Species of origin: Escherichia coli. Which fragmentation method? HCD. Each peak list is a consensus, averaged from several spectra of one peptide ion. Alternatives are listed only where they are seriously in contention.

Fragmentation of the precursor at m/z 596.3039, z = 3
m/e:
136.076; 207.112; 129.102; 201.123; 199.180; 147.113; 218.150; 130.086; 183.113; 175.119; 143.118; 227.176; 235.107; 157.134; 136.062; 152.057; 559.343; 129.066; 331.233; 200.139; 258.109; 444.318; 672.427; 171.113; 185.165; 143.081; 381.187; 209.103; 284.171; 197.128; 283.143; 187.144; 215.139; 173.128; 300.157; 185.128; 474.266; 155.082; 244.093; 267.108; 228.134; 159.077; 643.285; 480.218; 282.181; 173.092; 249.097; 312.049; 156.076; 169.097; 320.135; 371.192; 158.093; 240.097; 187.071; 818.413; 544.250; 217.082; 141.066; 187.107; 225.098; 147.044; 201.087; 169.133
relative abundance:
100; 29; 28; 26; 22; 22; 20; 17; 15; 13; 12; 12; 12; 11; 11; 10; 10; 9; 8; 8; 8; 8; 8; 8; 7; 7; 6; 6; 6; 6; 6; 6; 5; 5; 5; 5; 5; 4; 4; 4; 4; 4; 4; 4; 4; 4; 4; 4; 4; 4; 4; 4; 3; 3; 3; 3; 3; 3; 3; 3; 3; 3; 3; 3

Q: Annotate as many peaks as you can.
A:
147.113	y1 +K
218.150	y2 +A
331.233	y3 +L
444.318	y4 +L
559.343	y5 +D
672.427	y6 +I
235.107	b2 +YA
643.285	b6
129.102	y1-H2O
130.086	y1-NH3
200.139	y2-H2O
201.123	y2-NH3
207.112	a2
143.081	internal AA
155.082	internal AT-H2O
157.134	internal LA-CO
173.092	internal AT
185.128	internal LA
199.180	internal LL-CO
201.087	internal AE
209.103	internal HA
227.176	internal LL
240.097	internal EQ-H2O
244.093	internal NE
249.097	internal EH-H2O
258.109	internal EQ
267.108	internal EH
371.192	internal EQI
136.076	imm(Y)

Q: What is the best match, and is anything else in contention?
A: YAAEHATNEQIDLLAK
How sure: very strong, 99%

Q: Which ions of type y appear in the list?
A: y1, y2, y3, y4, y5 and y6.